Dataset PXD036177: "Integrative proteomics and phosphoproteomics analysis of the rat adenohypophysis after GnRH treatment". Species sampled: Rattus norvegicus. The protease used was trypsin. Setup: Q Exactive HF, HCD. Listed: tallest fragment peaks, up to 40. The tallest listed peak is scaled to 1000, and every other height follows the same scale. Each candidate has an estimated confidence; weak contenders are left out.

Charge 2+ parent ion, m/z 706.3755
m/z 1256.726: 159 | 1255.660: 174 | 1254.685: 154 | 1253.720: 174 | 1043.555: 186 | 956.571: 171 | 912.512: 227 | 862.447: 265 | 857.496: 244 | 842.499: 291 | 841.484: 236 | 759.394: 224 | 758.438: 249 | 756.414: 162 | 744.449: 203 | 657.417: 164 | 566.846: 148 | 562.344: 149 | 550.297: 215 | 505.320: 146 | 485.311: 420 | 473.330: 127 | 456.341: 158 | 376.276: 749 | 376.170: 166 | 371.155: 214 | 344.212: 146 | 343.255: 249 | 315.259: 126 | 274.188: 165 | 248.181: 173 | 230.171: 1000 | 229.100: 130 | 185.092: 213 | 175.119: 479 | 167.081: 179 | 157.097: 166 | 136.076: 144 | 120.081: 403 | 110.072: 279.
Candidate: [TMT6plex]-LQFEDFIDR (fairly confident)
Mods: a TMT 6/10/11-plex tag on the N-terminus
Molecular formula: C62[13C]4H99N14[15N]O19
Theoretical neutral mass: 1410.7346 Da
Bond coverage: 3 of 8
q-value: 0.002
Neutral mass: 1410.736 Da
Annotated peaks:
ion	m/z
Imm-F	120.081
y1	175.119
tag ion	230.171
a1	315.259
b1	343.255
y4	550.297
b5	862.447